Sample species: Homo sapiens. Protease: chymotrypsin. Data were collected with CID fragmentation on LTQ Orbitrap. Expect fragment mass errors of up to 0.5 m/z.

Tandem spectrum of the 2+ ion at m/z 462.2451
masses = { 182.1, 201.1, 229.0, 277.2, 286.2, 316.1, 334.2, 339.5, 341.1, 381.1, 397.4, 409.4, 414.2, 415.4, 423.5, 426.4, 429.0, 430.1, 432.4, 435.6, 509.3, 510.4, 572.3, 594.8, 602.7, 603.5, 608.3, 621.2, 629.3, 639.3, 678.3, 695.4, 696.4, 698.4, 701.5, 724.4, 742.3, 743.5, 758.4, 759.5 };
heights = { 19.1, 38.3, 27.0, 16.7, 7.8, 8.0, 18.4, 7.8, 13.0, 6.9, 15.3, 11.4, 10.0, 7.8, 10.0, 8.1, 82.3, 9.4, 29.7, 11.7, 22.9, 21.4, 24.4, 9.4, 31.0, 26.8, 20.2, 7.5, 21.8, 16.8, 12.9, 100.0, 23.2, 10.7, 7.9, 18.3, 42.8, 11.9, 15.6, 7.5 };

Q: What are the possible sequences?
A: DLSVKAQY
Probability: 99%

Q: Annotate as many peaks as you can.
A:
  695.4 y(6)
  742.3 b(7)
  201.1 a(2)
  229.0 b(2)
  696.4 y(6) 13C
  509.3 y(4)
  608.3 y(5)
  182.1 y(1)
  724.4 b(7)-H2O
  678.3 y(6)-NH3
  743.5 b(7) 13C
  316.1 b(3)
  415.4 b(4)
  381.1 y(3)